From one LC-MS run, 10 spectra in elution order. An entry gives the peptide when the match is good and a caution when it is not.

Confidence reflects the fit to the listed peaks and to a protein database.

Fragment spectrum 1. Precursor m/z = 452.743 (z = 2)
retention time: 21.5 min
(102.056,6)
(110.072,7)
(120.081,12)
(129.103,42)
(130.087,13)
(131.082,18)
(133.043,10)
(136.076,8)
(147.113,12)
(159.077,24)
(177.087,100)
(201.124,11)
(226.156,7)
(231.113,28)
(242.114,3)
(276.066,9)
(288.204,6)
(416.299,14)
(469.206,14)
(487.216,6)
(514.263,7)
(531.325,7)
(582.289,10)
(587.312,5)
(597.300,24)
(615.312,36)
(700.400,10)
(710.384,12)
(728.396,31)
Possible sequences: {"KPGSSGTLSA": 0.90}
Cleavages seen: 4 of 9
Peaks accounted for: 177.087 [y2] | 226.156 [b2] | 514.263 [b6] | 615.312 [b7] | 728.396 [b8] | 159.077 [y2-H2O] | 597.300 [b7-H2O] | 710.384 [b8-H2O] | 587.312 [a7] | 700.400 [a8] | 201.124 [int LS] | 242.114 [int PGS] | 487.216 [int PGSSGT]

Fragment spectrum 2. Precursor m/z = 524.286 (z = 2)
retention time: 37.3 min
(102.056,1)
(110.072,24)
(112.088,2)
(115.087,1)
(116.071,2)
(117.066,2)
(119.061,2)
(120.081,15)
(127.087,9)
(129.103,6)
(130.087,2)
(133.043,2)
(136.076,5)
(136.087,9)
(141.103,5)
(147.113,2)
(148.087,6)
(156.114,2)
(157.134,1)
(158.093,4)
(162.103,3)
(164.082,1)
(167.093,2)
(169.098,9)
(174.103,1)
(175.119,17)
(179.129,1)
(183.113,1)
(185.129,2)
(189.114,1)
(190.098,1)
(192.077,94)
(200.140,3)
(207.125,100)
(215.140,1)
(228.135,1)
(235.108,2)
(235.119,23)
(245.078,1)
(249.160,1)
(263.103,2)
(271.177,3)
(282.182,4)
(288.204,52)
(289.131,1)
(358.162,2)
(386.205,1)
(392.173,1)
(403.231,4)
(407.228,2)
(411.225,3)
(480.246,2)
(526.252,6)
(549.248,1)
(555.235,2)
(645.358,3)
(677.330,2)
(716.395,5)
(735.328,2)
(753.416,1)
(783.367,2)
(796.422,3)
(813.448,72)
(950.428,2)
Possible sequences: {"(+26)-AHPALEDLR": 0.85, "none of these": 0.15}
Cleavages seen: 6 of 8 | Taxon: Equus caballus
Peaks accounted for: 175.119 [y1] | 288.204 [y2] | 403.231 [y3] | 645.358 [y5] | 716.395 [y6] | 813.448 [y7] | 407.228 [y7²⁺] | 235.119 [b2] | 158.093 [y1-NH3] | 271.177 [y2-NH3] | 386.205 [y3-NH3] | 796.422 [y7-NH3] | 207.125 [a2] | 141.103 [int PA-CO] | 157.134 [int AL-CO] | 169.098 [int PA] | 185.129 [int AL] | 245.078 [int ED] | 282.182 [int PAL] | 358.162 [int LED] | 411.225 [int PALE] | 526.252 [int PALED] | 102.056 [immonium E] | 110.072 [immonium H] | 112.088 [immonium R-NH3]

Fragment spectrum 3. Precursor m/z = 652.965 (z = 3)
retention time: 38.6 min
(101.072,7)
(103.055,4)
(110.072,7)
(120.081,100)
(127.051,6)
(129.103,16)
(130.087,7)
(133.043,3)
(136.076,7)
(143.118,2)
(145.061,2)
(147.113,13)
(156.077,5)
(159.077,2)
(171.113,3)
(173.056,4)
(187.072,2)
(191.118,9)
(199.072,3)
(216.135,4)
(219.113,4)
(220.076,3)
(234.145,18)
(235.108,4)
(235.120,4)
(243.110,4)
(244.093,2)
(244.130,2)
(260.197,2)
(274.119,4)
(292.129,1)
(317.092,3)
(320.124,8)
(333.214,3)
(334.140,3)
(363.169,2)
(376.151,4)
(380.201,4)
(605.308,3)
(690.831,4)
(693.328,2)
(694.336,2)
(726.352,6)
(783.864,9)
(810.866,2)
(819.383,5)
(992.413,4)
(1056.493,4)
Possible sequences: {"GDFADAGNRDN(deam)TFNQVSK": 0.30, "GDFADAGNRDNTFN(deam)QVSK": 0.30, "GDFADAGN(deam)RDNTFNQVSK": 0.20, "GDFADAGNRDNTFNQ(deam)VSK": 0.10}
Taxon: Equus caballus
Peaks accounted for, assuming the first: 147.113 [y1] | 234.145 [y2] | 333.214 [y3] | 690.831 [y12²⁺] | 726.352 [y13²⁺] | 783.864 [y14²⁺] | 819.383 [y15²⁺] | 173.056 [b2] | 320.124 [b3] | 129.103 [y1-H2O] | 130.087 [y1-NH3] | 216.135 [y2-H2O] | 810.866 [y15-NH3²⁺] | 145.061 [a2] | 292.129 [a3] | 159.077 [int AD-CO] | 187.072 [int AD] | 191.118 [int FA-CO] | 219.113 [int FA] | 243.110 [int NQ] | 244.093 [int DAG] | 334.140 [int DFA] | 363.169 [int TFN] | 101.072 [immonium Q] | 120.081 [immonium F]

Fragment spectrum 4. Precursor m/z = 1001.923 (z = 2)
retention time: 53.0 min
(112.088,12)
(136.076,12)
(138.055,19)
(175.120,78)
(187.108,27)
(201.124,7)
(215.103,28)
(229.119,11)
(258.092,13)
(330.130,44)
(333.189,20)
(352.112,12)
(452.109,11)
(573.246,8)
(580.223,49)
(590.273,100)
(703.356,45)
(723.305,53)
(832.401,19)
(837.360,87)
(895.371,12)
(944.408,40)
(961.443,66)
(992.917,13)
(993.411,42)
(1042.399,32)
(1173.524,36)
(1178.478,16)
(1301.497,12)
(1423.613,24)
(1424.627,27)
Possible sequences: {"DVDIDSYPDEELPC(cam)SAR, carrying a sodium ion in place of a proton (+21.982 Da) at an undetermined site": 0.90}
Taxon: Equus caballus
Peaks accounted for: 175.120 [y1] | 333.189 [y3] | 590.273 [y5] | 703.356 [y6] | 832.401 [y7] | 961.443 [y8] | 1173.524 [y10] | 1423.613 [y12] | 837.360 [y14²⁺] | 944.408 [y16²⁺] | 215.103 [b2] | 330.130 [b3] | 580.223 [b5] | 1042.399 [b9] | 573.246 [y5-NH3] | 187.108 [a2] | 992.917 [prec-H2O²⁺] | 993.411 [prec-NH3²⁺] | 201.124 [int DI-CO] | 229.119 [int DI] | 258.092 [int PC(cam)] | 112.088 [immonium R-NH3] | 136.076 [immonium Y] | 1424.627 [y12 isotope]

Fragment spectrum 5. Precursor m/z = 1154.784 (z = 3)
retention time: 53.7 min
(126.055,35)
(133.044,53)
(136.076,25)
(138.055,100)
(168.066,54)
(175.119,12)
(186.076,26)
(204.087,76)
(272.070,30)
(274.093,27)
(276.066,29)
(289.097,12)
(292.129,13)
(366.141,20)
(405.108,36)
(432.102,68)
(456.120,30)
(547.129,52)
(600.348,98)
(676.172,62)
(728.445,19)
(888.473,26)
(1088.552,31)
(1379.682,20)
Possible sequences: {"C(cam)Q(-nh3)C(cam)DELC(cam)SYYQSC(cam)C(cam)ADYQAEC(cam)KPQVTR": 0.40, "none of these": 0.60}
Peaks accounted for: 175.119 [y1] | 600.348 [y5] | 728.445 [y6] | 888.473 [y7] | 1088.552 [y9] | 1379.682 [y11] | 272.070 [b2] | 432.102 [b3] | 547.129 [b4] | 676.172 [b5] | 133.044 [a1] | 276.066 [int C(cam)D] | 292.129 [int YQ] | 405.108 [int C(cam)DE] | 136.076 [immonium Y]

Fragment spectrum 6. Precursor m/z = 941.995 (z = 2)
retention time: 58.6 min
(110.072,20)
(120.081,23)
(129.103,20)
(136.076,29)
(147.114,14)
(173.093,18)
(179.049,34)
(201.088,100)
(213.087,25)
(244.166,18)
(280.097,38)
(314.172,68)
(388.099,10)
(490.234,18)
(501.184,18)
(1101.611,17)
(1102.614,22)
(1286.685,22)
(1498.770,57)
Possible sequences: {"AELAPDGQGATLRIPITC(cam)": 0.90}
Cleavages seen: 8 of 17
Peaks accounted for: 179.049 [y1] | 280.097 [y2] | 490.234 [y4] | 1101.611 [y10] | 1286.685 [y12] | 1498.770 [y14] | 201.088 [b2] | 314.172 [b3] | 173.093 [a2] | 213.087 [int PD] | 1102.614 [y10 isotope]

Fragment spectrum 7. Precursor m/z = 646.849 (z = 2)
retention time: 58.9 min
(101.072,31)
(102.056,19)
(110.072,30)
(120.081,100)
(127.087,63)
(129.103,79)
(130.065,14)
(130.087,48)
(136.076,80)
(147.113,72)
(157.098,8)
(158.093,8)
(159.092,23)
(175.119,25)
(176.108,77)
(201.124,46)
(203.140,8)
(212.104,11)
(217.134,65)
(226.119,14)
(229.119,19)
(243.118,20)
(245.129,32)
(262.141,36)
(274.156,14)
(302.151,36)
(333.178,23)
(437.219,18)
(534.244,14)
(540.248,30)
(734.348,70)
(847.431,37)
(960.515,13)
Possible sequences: {"RSLFN(deam)DLIADK": 0.90}
Cleavages seen: 5 of 10 | Taxon: Equus caballus
Peaks accounted for: 147.113 [y1] | 262.141 [y2] | 333.178 [y3] | 734.348 [b6] | 847.431 [b7] | 960.515 [b8] | 129.103 [y1-H2O] | 130.087 [y1-NH3] | 120.081 [immonium F]

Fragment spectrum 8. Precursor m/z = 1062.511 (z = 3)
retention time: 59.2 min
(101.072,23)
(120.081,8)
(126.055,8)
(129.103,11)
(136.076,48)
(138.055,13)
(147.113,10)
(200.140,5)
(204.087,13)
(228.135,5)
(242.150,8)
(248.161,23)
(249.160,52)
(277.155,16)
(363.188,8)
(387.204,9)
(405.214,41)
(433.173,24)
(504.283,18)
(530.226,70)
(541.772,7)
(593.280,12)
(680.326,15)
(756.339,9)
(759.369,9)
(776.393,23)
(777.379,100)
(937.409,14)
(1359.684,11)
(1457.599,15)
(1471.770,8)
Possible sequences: {"YIQVVYLHNNNISAVGSNDFC(cam)PPGYN(deam)TK": 0.90}
Cleavages seen: 11 of 27 | Taxon: Equus caballus
Peaks accounted for: 147.113 [y1] | 248.161 [y2] | 363.188 [y3] | 680.326 [y6] | 777.379 [y7] | 937.409 [y8] | 1457.599 [y13] | 277.155 [b2] | 405.214 [b3] | 504.283 [b4] | 1471.770 [b12] | 129.103 [y1-H2O] | 759.369 [y7-H2O] | 387.204 [b3-H2O] | 249.160 [a2] | 200.140 [int QV-CO] | 228.135 [int QV] | 242.150 [int IQ] | 433.173 [int PGYN(deam)] | 530.226 [int PPGYN(deam)] | 101.072 [immonium Q] | 120.081 [immonium F] | 136.076 [immonium Y]

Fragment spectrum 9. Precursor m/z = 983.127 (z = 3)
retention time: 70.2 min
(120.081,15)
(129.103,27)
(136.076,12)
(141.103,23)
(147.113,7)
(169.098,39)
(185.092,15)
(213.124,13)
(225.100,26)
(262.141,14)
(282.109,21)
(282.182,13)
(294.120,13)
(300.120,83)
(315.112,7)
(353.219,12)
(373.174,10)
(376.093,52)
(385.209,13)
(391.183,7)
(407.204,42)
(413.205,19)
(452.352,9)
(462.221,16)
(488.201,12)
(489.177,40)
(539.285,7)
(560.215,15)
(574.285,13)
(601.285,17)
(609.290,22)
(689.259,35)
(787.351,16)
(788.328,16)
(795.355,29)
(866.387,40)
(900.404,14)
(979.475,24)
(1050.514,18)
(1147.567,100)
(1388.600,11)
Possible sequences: {"SHC(triox)IAEVKEDDLPSDLPALAADFAEDK": 0.90}
Cleavages seen: 17 of 26 | Taxon: Equus caballus
Peaks accounted for: 147.113 [y1] | 262.141 [y2] | 391.183 [y3] | 462.221 [y4] | 609.290 [y5] | 795.355 [y7] | 866.387 [y8] | 979.475 [y9] | 1050.514 [y10] | 1147.567 [y11] | 574.285 [y11²⁺] | 225.100 [b2] | 376.093 [b3] | 489.177 [b4] | 560.215 [b5] | 689.259 [b6] | 788.328 [b7] | 1388.600 [b12] | 129.103 [y1-H2O] | 373.174 [y3-H2O] | 141.103 [int PA-CO] | 169.098 [int PA] | 185.092 [int PS] | 282.109 [int PSD-H2O] | 282.182 [int LPA] | 300.120 [int PSD] | 353.219 [int PALA] | 413.205 [int DLPS] | 488.201 [int KEDD] | 539.285 [int PALAAD] | 120.081 [immonium F]

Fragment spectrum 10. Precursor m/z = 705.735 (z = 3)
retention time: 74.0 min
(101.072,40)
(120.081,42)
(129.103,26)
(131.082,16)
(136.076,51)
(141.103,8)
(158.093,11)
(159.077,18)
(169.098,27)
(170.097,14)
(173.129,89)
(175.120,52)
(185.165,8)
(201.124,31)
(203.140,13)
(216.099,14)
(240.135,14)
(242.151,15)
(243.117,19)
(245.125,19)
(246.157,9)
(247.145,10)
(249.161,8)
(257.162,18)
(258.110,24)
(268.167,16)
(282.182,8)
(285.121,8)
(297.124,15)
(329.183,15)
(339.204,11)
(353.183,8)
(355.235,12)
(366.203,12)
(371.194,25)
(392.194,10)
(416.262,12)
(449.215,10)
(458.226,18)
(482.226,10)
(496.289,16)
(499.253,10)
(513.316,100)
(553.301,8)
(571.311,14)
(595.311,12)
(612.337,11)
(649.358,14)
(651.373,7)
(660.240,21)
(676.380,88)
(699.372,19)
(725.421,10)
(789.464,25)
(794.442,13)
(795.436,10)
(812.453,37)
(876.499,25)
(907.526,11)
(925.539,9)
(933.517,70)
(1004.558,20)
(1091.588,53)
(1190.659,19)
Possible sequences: {"TVQELQLLVSAGSLYPAVAR": 0.75, "none of these": 0.25}
Peaks accounted for: 175.120 [y1] | 246.157 [y2] | 416.262 [y4] | 513.316 [y5] | 257.162 [y5²⁺] | 676.380 [y6] | 789.464 [y7] | 876.499 [y8] | 933.517 [y9] | 1004.558 [y10] | 1091.588 [y11] | 1190.659 [y12] | 201.124 [b2] | 329.183 [b3] | 458.226 [b4] | 571.311 [b5] | 699.372 [b6] | 812.453 [b7] | 925.539 [b8] | 158.093 [y1-NH3] | 496.289 [y5-NH3] | 553.301 [b5-H2O] | 794.442 [b7-H2O] | 907.526 [b8-H2O] | 173.129 [a2] | 131.082 [int SA-CO] | 141.103 [int PA-CO] | 159.077 [int SA] | 169.098 [int PA] | 216.099 [int SAG] | 242.151 [int LQ] | 258.110 [int QE] | 268.167 [int PAV] | 339.204 [int PAVA] | 353.183 [int QEL-H2O] | 355.235 [int LQL] | 371.194 [int QEL] | 499.253 [int QELQ] | 101.072 [immonium Q] | 136.076 [immonium Y]

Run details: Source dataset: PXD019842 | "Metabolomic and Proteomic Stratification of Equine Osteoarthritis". The origin of the sample is Equus caballus. Experimental condition: material: synovial fluid; extract: ProteoMiner depleted. The proteins had been digested by trypsin. Acquired on Q Exactive.